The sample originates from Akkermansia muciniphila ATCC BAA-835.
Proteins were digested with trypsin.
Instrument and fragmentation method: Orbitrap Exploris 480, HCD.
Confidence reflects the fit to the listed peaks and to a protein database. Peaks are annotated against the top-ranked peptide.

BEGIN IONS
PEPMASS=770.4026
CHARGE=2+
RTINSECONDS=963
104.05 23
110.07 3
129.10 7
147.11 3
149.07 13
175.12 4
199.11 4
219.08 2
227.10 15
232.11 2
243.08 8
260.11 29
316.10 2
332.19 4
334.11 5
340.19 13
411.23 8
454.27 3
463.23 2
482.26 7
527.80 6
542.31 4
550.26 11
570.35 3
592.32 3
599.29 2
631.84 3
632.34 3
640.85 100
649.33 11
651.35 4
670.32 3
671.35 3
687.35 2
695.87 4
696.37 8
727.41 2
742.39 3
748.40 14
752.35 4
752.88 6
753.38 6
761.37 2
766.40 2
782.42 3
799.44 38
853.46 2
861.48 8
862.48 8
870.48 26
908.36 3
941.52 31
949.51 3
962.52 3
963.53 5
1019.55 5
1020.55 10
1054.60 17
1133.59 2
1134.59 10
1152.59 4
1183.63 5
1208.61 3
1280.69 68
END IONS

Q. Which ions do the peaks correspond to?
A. 147.11 = y1, 332.19 = y3, 799.44 = y7, 870.48 = y8, 941.52 = y9, 1054.60 = y10, 527.80 = y10^2+, 1183.63 = y11, 592.32 = y11^2+, 1280.69 = y12, 640.85 = y12^2+, 260.11 = b2, 599.29 = b5, 670.32 = b6, 1208.61 = b11, 129.10 = y1-18, 782.42 = y7-17, 853.46 = y8-17, 631.84 = y12-18^2+, 632.34 = y12-17^2+, 695.87 = y13-18^2+, 696.37 = y13-17^2+, 243.08 = b2-17, 232.11 = a2, 199.11 = internal PE-28, 227.10 = internal PE, 340.19 = internal PEL, 411.23 = internal PELA, 482.26 = internal PELAA, 104.05 = immonium M

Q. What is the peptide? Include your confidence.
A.
1. MQPELAAPVRDGQK (0.99)

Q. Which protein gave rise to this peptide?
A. Efflux transporter, RND family, MFP subunit (Amuc_0102, B2ULQ3), residues 354 to 367.

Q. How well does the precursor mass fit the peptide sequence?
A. Theoretical m/z = 770.4010, thus error = +2.0 ppm.

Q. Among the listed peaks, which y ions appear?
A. y1, y3, y7, y8, y9, y10, y11 and y12.